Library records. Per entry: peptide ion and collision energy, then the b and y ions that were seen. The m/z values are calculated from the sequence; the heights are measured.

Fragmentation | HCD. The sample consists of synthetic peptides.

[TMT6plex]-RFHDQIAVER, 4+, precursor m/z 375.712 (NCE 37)
[175.119, 380][y1] [193.639, 20][b1²⁺] [224.138, 10][b3³⁺] [262.480, 60][b4³⁺] [267.173, 20][b2²⁺] [304.162, 140][y2] [305.166, 20][b5³⁺] [335.703, 150][b3²⁺]
[386.271, 20][b1] [393.216, 999][b4²⁺] [403.230, 270][y3] [457.246, 350][b5²⁺] [474.267, 250][y4] [513.788, 20][b6²⁺] [533.340, 20][b2] [587.351, 10][y5]
[785.426, 40][b4] [913.484, 20][b5]

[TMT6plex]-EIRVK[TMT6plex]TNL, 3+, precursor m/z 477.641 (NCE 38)
[132.102, 97][y1] [246.145, 97][y2] [314.703, 354][b3²⁺] [347.193, 32][y3] [359.213, 967][b1] [402.263, 516][y5²⁺] [472.297, 677][b2] [480.314, 516][y6²⁺]
[536.856, 999][y7²⁺] [593.390, 97][b6²⁺] [628.398, 161][b3] [704.450, 97][y4] [727.466, 64][b4] [803.519, 64][y5]

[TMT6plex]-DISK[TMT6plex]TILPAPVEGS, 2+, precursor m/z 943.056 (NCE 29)
[106.050, 20][y1] [292.114, 71][y3] [345.197, 81][b1] [391.182, 20][y4] [458.281, 40][b2] [488.235, 575][y5] [559.272, 30][y6] [615.397, 999][b7²⁺]
[656.325, 343][y7] [663.924, 131][b8²⁺] [699.442, 818][b9²⁺] [747.968, 71][b10²⁺] [769.409, 81][y8] [797.503, 262][b11²⁺] [862.024, 262][b12²⁺] [890.535, 81][b13²⁺]
[902.571, 30][b4] [1003.619, 71][b5] [1116.703, 151][b6] [1229.787, 333][b7] [1326.840, 10][b8] [1397.877, 131][b9]

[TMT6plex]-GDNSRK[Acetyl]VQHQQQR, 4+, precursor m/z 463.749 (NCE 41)
[175.119, 579][y1] [303.178, 340][y2] [380.201, 559][b5²⁺] [402.219, 320][b2] [431.236, 370][y3] [465.254, 380][b6²⁺] [559.295, 699][y4] [578.817, 999][b8²⁺]
[647.347, 390][b9²⁺] [696.354, 330][y5] [759.395, 320][b5]

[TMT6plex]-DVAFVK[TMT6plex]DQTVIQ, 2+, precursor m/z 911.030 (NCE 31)
[147.076, 20][y1] [260.160, 20][y2] [345.197, 130][b1] [444.266, 90][b2] [515.303, 110][b3] [559.852, 70][b6²⁺] [617.366, 490][b7²⁺] [662.371, 110][b4]
[681.395, 200][b8²⁺] [731.919, 659][b9²⁺] [761.440, 100][b5] [781.453, 999][b10²⁺] [837.995, 799][b11²⁺] [1060.620, 80][y7] [1118.697, 40][b6] [1159.688, 40][y8]
[1233.724, 40][b7] [1306.757, 50][y9] [1361.783, 30][b8] [1377.794, 60][y10] [1462.831, 20][b9] [1476.862, 40][y11] [1561.899, 20][b10]

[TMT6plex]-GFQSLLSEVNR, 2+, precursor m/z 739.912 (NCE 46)
[175.119, 829][y1] [287.192, 549][b1] [289.162, 150][y2] [388.230, 320][y3] [434.260, 410][b2] [517.273, 70][y4] [562.319, 619][b3] [604.305, 130][y5]
[649.351, 999][b4] [717.389, 120][y6] [762.435, 490][b5] [830.473, 60][y7] [875.519, 150][b6] [917.505, 70][y8] [962.551, 80][b7] [1045.564, 30][y9]
[1091.593, 30][b8] [1192.632, 20][y10]